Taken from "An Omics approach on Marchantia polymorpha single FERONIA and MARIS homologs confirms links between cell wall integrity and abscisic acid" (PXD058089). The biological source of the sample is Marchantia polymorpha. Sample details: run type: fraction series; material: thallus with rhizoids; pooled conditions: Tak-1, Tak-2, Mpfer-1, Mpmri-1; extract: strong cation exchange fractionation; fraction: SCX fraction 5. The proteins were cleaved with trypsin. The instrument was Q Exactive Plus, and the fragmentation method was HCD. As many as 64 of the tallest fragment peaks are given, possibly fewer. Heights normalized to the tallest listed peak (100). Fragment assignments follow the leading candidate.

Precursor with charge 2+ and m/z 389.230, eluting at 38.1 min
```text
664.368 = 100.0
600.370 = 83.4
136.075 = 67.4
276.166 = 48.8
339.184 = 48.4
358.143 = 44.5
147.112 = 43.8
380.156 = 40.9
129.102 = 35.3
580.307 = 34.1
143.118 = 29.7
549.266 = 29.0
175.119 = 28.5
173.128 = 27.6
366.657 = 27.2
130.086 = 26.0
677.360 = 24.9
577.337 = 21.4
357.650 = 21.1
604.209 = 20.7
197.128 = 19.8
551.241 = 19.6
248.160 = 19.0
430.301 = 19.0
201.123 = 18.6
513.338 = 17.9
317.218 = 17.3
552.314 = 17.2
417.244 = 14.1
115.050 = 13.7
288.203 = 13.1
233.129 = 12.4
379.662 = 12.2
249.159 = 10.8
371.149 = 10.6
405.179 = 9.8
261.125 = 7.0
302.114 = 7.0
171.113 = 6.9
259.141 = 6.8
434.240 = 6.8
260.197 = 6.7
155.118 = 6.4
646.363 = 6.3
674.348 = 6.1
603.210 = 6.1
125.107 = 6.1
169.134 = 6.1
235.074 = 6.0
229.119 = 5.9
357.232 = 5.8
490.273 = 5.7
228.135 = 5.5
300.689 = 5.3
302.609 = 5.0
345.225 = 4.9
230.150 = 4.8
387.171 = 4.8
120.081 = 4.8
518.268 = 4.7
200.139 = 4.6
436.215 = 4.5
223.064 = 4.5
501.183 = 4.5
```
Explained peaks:
147.112	y1 +K
260.197	y2 +I
317.218	y3 +G
430.301	y4 +L
577.337	y5 +M(ox)
664.368	y6 +S
201.123	b2 +LS
518.268	b5 +M(ox)LG
129.102	y1-H2O
130.086	y1-NH3
513.338	y5-CH4SO
600.370	y6-CH4SO
646.363	y6-H2O
173.128	a2
357.232	p-CH4SO++
405.179	SM(ox)LG internal
Top hit: LSM(ox)LGIK
How sure: likely
Other contenders: LSM(ox)LGLK [long shot]
Observed mass: 776.445 Da